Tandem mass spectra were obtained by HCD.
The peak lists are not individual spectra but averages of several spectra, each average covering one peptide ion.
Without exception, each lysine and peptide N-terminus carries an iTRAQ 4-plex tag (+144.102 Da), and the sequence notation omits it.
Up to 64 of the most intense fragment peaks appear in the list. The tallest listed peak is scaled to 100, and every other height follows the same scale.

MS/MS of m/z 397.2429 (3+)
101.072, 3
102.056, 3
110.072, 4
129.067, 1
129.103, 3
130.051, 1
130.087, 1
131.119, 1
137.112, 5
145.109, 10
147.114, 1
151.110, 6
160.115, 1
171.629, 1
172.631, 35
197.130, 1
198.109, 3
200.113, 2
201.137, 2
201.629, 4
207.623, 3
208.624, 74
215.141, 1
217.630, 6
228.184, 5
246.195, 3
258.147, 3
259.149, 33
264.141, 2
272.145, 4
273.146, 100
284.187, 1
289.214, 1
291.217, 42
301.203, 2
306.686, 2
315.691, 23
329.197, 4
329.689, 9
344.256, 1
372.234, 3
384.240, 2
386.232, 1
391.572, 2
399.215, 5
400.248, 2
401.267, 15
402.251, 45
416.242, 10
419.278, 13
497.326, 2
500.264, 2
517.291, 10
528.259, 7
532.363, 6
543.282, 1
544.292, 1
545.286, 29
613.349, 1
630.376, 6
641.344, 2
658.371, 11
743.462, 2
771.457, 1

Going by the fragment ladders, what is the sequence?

The precursor m/z of 397.2429 at charge 3+ translates to a neutral mass of 1188.707 Da.

y fragments, read from the C-terminus, starting with one water and one proton (19.018):
y1 291.217: +272.199 = K(+144.10)
y2 419.278: +128.061 = Q
y3 532.363: +113.085 = L/I
Last y ion to MH+: 657.35 = a gap that this step does not resolve

Take a proton (1.007) as the start and read the b series from the N-terminus:
b2 416.242: +415.235 = a gap that may be D + R, after taking off the terminal +144.10 (this step gives no order)
b3 545.286: +129.044 = E
b4 658.371: +113.085 = L/I
b5 771.457: +113.086 = L/I
MH+ minus water minus the last b ion: 400.25 = a gap that may be K(+144.10) + Q (this step gives no order)

Result: (415.235 Da)ELLQK, incomplete where a mass is shown. L stands for leucine or isoleucine, which have the same mass.

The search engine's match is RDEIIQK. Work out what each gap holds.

415.235 = (itraq4)-RD (calculated 415.230)
Peptide mass: 1188.707 Da (calculated).

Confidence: almost certain
What each peak is: 101.072 is imm(Q), 102.056 is imm(E), 145.109 is cleaved tag, 151.110 is b1++, 200.113 is b2-NH3++, 201.629 is y2-NH3++, 208.624 is b2++, 264.141 is b3-H2O++, 273.146 is b3++, 291.217 is y1+, 329.689 is b4++, 386.232 is b5++, 391.572 is prec-NH3+++, 399.215 is b2-NH3+, 401.267 is y2-H2O+, 402.251 is y2-NH3+, 416.242 is b2+, 419.278 is y2+, 517.291 is a3+, 528.259 is b3-NH3+, 532.363 is y3+, 545.286 is b3+, 630.376 is a4+, 641.344 is b4-NH3+, 658.371 is b4+, 743.462 is a5+, 771.457 is b5+